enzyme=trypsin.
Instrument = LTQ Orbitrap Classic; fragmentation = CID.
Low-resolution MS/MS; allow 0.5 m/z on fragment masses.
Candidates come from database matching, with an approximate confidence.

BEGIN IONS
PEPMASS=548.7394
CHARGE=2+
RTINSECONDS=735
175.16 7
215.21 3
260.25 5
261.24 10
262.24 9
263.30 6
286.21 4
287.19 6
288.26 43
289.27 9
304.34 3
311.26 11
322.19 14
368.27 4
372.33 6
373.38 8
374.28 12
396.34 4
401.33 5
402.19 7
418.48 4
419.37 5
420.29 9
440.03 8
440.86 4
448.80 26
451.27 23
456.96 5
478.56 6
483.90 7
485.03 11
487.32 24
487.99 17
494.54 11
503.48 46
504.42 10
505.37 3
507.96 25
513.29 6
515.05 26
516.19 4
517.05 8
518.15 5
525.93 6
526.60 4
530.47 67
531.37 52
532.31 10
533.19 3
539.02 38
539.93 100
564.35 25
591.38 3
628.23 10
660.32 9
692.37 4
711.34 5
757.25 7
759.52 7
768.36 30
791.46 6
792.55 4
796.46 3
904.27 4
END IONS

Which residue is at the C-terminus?
Arginine, written R.

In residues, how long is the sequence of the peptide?
Residue count: 9.

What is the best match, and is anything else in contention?
EAQGM(+15.99)LEM(+15.99)R, 99%

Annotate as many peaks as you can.
175.16 -> y(1), 311.26 -> b(3)-H2O, 322.19 -> y(2), 368.27 -> b(4)-H2O, 448.80 -> y(7)^2, 451.27 -> y(3), 539.93 -> prec-H2O^2, 564.35 -> y(4), 628.23 -> b(6)-H2O, 711.34 -> y(5), 757.25 -> b(7)-H2O, 768.36 -> y(6), 904.27 -> b(8)-H2O

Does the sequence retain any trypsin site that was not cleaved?
No missed cleavages.

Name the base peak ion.
The peak at m/z 539.93 comes from prec-H2O^2, that is, the whole peptide after loss of water.